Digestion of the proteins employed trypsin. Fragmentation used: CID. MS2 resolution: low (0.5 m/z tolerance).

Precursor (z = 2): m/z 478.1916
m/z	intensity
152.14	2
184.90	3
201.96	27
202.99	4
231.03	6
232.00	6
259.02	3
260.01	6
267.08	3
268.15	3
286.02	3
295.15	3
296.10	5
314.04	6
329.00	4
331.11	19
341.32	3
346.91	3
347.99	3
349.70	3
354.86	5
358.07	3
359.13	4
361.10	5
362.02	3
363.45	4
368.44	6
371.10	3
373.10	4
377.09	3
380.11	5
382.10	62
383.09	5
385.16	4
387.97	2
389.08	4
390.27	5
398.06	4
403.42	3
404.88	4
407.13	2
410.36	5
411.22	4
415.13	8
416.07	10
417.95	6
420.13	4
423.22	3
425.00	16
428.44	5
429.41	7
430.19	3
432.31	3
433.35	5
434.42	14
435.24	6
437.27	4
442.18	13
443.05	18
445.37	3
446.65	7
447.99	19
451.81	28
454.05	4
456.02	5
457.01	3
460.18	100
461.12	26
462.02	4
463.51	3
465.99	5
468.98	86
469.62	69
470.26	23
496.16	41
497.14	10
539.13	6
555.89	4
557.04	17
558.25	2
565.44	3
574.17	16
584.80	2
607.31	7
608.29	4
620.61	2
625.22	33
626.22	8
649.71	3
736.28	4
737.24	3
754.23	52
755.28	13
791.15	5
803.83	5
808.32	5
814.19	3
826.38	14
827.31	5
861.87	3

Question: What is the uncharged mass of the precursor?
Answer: Mass (neutral) 954.369 Da, computed as (m/z − 1.00728) × 2.

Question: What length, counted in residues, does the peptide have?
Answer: The peptide is 8 residues long.

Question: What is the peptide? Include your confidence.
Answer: SNEENPEH
Confidence in the match: 99%
Lower-ranked matches: none close

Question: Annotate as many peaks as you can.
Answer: {"201.96": "b2", "267.08": "y2-H2O", "314.04": "b3-NH3", "331.11": "b3", "382.10": "y3", "383.09": "y3 isotope", "442.18": "b4-H2O", "443.05": "b4-NH3", "460.18": "b4", "461.12": "b4 isotope", "468.98": "precursor-H2O^2+", "496.16": "y4", "497.14": "y4 isotope", "574.17": "b5", "625.22": "y5", "626.22": "y5 isotope", "736.28": "y6-H2O", "754.23": "y6", "755.28": "y6 isotope"}

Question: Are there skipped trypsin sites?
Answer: No missed cleavages.

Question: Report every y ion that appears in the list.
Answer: y3, y4, y5 and y6.

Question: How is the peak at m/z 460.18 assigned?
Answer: The peak at m/z 460.18 comes from b4, that is, the first 4 residues (SNEE), charge 1+.